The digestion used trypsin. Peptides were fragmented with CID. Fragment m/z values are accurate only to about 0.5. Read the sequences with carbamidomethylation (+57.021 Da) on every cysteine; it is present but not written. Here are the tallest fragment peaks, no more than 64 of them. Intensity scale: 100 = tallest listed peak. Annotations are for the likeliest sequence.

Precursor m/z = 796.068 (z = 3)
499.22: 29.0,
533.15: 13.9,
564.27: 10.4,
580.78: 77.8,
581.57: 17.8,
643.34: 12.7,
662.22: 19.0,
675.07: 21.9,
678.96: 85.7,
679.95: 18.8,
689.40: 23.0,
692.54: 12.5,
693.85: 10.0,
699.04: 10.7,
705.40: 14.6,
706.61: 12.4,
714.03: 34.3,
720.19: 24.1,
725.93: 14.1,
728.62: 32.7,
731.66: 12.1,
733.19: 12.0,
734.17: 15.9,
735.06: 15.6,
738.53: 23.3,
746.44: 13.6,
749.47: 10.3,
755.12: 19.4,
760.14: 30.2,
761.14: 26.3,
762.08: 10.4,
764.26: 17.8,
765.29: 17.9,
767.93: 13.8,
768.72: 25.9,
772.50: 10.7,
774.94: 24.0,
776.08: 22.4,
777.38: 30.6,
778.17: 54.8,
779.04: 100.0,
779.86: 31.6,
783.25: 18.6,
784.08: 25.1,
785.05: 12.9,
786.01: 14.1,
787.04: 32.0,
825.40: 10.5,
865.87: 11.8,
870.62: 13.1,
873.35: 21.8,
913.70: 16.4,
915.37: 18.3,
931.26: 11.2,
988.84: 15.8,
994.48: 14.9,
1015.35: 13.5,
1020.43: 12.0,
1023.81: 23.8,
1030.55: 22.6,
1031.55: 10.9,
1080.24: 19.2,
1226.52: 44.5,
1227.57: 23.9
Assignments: y4 at 499.22, b11++ at 564.27, y10++ at 580.78, b13++ at 662.22, y12++ at 678.96, b7 at 689.40, y6 at 714.03, y13++ at 728.62, b9 at 931.26, y18++ at 1020.43, b10 at 1030.55, b10 isotope at 1031.55, b12 at 1226.52, b12 isotope at 1227.57
Putative peptide: STGTNVEIEVPVPYDATNPNIR [0.90]
Formula: C103H164N28O37; Calculated monoisotopic mass: 2385.1812 Da; Share of listed intensity explained: 30%; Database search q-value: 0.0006; Observed mass: 2385.182 Da; Order taken from the database: S1-T4, N5-E7, I8-E9, Y14-A16, T17-N18, P19-R22